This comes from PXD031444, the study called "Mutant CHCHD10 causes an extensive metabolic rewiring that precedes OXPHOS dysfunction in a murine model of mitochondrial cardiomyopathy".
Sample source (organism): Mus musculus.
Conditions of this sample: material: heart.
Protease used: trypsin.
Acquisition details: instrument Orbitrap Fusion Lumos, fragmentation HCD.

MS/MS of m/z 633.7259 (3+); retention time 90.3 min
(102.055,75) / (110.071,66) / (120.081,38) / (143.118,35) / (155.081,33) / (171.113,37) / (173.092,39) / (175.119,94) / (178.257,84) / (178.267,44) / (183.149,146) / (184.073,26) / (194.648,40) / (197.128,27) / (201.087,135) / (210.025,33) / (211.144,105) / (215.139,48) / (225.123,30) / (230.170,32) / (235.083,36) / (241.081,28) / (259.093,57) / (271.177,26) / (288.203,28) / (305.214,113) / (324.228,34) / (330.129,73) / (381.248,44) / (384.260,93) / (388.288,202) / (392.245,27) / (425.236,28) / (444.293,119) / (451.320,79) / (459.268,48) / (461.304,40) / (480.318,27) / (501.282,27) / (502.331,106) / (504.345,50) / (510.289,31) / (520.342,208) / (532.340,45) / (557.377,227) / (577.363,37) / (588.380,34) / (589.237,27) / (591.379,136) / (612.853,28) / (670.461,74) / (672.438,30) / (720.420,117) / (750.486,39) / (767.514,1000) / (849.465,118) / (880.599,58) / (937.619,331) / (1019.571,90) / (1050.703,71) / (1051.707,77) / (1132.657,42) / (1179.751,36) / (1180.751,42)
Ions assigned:
- 102.055: imm. E
- 143.118: internal LG-CO
- 171.113: internal LG
- 173.092: internal AE-CO
- 175.119: y1
- 183.149: internal LP-CO
- 201.087: internal AE
- 211.144: internal LP
- 241.081: internal EE-H2O
- 259.093: internal EE
- 271.177: y2-NH3
- 288.203: y2
- 305.214: cleaved tag
- 324.228: internal LPI
- 330.129: internal AEE
- 381.248: internal LGLP
- 384.260: y7²⁺
- 425.236: b5²⁺
- 444.293: y4
- 480.318: internal PILGV
- 501.282: b7-H2O²⁺
- 502.331: b2-H2O
- 504.345: internal K[TMTpro]A
- 510.289: b7²⁺
- 520.342: b2
- 557.377: y5
- 591.379: b3
- 670.461: y6
- 720.420: b4
- 750.486: y7-NH3
- 767.514: y7
- 849.465: b5
- 880.599: y8
- 937.619: y9
- 1019.571: b7
- 1050.703: y10
- 1051.707: y10 M+1
- 1132.657: b8
- 1179.751: y11
- 1180.751: y11 M+1
Possible peptides:
* SK[TMTpro]AEELGLPILGVLR (confidence 0.99)
Elemental formula: C80[13C]7H152N20[15N]2O24; Mass error: +1.8 ppm; Cleavages seen: 12 of 14; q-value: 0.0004; Observed mass: 1898.156 Da; Order taken from the database: S1-K2, G12-V13